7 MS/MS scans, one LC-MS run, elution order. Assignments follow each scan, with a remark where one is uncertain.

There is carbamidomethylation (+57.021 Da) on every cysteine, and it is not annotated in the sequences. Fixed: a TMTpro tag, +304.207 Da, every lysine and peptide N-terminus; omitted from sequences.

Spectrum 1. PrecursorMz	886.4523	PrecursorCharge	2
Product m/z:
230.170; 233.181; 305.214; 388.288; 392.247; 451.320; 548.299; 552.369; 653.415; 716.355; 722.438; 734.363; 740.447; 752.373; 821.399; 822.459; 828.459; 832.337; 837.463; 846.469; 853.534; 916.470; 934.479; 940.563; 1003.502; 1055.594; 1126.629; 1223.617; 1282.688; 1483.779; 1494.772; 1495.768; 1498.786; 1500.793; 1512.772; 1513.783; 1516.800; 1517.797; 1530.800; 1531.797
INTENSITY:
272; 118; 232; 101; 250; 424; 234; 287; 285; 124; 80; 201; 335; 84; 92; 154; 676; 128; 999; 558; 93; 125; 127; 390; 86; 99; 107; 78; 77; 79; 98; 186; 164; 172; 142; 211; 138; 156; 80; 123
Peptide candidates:
- SSS(+79.97)ADSLSTTK [likely, 65%]
- SS(+79.97)SADSLSTTK [unlikely, 35%]
Matched peaks, taking the likeliest candidate:
tag ion: 305.214
b1: 392.247
y1: 451.320
b3-H3PO4: 548.299
y2: 552.369
y3: 653.415
y4-H2O: 722.438
b5-H3PO4: 734.363
y4: 740.447
b6-H3PO4: 821.399
b5: 832.337
p-H3PO4^2+: 837.463
y5: 853.534
b7-H3PO4: 934.479
y6: 940.563
y7: 1055.594
y8: 1126.629
b10-H3PO4: 1223.617
y10-H3PO4: 1282.688

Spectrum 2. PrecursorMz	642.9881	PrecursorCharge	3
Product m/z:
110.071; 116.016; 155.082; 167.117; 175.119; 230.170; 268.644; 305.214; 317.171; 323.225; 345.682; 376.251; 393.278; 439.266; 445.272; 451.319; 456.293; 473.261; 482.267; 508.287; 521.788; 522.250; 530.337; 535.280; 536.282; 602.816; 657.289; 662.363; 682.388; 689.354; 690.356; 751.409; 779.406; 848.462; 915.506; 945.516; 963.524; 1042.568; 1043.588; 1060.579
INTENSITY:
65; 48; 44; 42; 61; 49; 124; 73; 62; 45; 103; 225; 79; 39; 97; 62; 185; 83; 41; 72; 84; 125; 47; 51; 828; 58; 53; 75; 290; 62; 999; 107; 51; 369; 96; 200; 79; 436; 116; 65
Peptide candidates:
- ACPGPPPPS(+79.97)PEPLAR [confident, 99%]
Matched peaks:
PG internal: 155.082
y1: 175.119
tag ion: 305.214
b1: 376.251
y4-NH3: 439.266
y4: 456.293
y9-H3PO4^2+: 473.261
a2: 508.287
y10-H3PO4^2+: 521.788
y9^2+: 522.250
b2: 536.282
a4: 662.363
y6: 682.388
b4: 690.356
y7-H3PO4: 751.409
y8-H3PO4: 848.462
y9-H3PO4: 945.516
y10-H3PO4: 1042.568

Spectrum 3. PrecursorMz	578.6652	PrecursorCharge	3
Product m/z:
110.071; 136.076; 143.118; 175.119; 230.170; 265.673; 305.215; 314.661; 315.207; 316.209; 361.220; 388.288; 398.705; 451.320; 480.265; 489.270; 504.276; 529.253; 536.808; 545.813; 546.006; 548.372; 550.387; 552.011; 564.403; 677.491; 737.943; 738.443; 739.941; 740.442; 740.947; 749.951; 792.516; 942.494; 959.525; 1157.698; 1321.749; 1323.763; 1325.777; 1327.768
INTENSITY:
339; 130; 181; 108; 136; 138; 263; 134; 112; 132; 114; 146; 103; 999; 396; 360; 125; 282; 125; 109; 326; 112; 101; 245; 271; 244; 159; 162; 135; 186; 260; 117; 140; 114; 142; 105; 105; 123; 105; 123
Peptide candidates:
- RS(+79.97)VSQDLIK [confident, 99%]
Matched peaks:
b2-H3PO4^2+: 265.673
tag ion: 305.215
b2^2+: 314.661
b3-H3PO4^2+: 315.207
b4-H2O^2+: 398.705
y1: 451.320
b6-H3PO4^2+: 480.265
b6^2+: 529.253
b7-H3PO4^2+: 536.808
p-H3PO4^3+: 546.006
y2: 564.403
y3: 677.491
y4: 792.516
b6-H3PO4: 959.525

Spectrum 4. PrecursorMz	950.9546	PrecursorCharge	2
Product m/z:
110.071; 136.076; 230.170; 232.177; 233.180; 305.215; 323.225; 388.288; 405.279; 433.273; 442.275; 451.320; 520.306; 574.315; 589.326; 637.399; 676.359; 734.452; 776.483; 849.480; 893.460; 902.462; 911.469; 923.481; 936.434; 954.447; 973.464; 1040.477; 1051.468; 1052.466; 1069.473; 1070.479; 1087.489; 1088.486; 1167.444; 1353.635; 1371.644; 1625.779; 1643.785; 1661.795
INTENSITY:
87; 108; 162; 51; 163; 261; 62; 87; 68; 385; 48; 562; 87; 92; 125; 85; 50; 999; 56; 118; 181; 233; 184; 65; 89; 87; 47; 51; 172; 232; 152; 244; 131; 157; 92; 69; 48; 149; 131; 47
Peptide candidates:
- QSS(+79.97)SYDDPWK [likely, 80%]
- QSSS(+79.97)YDDPWK [unlikely, 20%]
Matched peaks, taking the likeliest candidate:
immonium Y: 136.076
tag ion: 305.215
a1: 405.279
b1: 433.273
y1: 451.320
b2: 520.306
b3-H3PO4: 589.326
y2: 637.399
b4-H3PO4: 676.359
y3: 734.452
y4: 849.480
b6-H3PO4: 954.447
b7-H3PO4: 1069.473
b7: 1167.444

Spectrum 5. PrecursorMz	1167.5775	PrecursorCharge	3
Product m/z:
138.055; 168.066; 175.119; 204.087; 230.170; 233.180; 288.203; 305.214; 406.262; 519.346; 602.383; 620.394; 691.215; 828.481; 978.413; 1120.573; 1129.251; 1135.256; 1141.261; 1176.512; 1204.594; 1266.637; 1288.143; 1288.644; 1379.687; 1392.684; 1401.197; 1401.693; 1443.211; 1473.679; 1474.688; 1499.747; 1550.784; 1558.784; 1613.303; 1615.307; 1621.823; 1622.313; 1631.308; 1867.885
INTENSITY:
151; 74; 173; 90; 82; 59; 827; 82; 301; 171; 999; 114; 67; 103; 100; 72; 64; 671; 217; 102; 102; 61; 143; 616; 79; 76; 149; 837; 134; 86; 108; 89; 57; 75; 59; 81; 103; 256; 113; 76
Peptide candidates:
- TLT(+79.97)PEPAPSLSRPGPAAPVTPTPGCCTDLR [probable, 90%]
Matched peaks:
y1: 175.119
y2: 288.203
tag ion: 305.214
b1: 406.262
b2: 519.346
b3-H3PO4: 602.383
PGCCTD internal: 691.215
b5-H3PO4: 828.481
y8: 978.413
y10: 1176.512
y25^2+: 1288.143
y27-NH3^2+: 1392.684
y27^2+: 1401.197
y13: 1473.679
y13 M+1: 1474.688

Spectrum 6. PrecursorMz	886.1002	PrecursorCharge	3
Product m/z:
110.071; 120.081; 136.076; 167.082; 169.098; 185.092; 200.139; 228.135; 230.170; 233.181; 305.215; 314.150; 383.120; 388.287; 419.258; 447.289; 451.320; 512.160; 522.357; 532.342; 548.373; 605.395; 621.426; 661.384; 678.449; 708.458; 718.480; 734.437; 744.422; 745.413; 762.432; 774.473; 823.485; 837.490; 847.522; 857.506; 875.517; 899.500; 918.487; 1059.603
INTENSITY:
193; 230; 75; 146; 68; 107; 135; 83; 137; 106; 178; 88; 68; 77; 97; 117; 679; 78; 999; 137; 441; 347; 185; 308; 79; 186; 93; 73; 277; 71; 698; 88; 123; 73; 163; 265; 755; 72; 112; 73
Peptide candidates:
- NLETLPSFS(+79.97)SDEEDSVAK [possible, 50%]
- NLETLPSFSS(+79.97)DEEDSVAK [possible, 45%]
Matched peaks, taking the likeliest candidate:
immonium F: 120.081
PS-H2O internal: 167.082
PS internal: 185.092
tag ion: 305.215
b1: 419.258
y1: 451.320
y2: 522.357
b2: 532.342
y3: 621.426
b3: 661.384
y4: 708.458
a4: 734.437
b4-H2O: 744.422
b4-NH3: 745.413
b4: 762.432
y5: 823.485
a5: 847.522
b5-H2O: 857.506
b5: 875.517
b7: 1059.603

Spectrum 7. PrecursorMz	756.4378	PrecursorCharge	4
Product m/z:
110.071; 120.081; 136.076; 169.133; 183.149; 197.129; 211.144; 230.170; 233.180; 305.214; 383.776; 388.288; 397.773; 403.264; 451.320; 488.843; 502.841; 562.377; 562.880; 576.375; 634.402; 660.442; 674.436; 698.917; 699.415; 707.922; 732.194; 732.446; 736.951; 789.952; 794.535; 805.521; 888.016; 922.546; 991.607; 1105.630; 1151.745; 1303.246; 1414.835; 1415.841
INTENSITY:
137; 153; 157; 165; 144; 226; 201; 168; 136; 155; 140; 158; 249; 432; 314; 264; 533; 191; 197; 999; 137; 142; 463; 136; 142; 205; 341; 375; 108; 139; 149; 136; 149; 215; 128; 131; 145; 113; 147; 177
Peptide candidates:
- GKPIFPVYPLVGSSS(+79.97)PTRK [likely, 65%]
- GKPIFPVYPLVGS(+79.97)SSPTRK [unlikely, 10%]
- GKPIFPVYPLVGSS(+79.97)SPTRK [unlikely, 10%]
Matched peaks, taking the likeliest candidate:
immonium F: 120.081
immonium Y: 136.076
PV-CO internal: 169.133
PI-CO internal: 183.149
PV internal: 197.129
PI internal: 211.144
tag ion: 305.214
b2^2+: 397.773
y4^2+: 403.264
y1: 451.320
b4^2+: 502.841
b5^2+: 576.375
b7^2+: 674.436
y11-H3PO4^2+: 707.922
b2: 794.535
y4: 805.521
y8-H3PO4: 1105.630
b5: 1151.745
y11-H3PO4: 1414.835
y11-H3PO4 M+1: 1415.841

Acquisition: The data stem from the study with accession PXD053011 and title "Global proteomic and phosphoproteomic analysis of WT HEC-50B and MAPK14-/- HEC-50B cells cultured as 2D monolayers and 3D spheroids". Sample: Homo sapiens. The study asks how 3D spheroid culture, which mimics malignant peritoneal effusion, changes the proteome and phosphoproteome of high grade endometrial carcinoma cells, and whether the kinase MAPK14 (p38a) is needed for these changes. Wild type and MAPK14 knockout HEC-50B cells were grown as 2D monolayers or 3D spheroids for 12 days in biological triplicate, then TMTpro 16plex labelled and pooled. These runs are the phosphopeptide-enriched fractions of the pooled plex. Experimental condition: strain: HEC-50B; material: cells; time: 12 days culture; extract: phosphopeptides (Fe-NTA enrichment); mixed conditions: wild type and MAPK14 knockout, 2D monolayer and 3D spheroid; fraction: 2. The sample was digested using trypsin. Fragmentation: HCD; instrument: Orbitrap Exploris 480.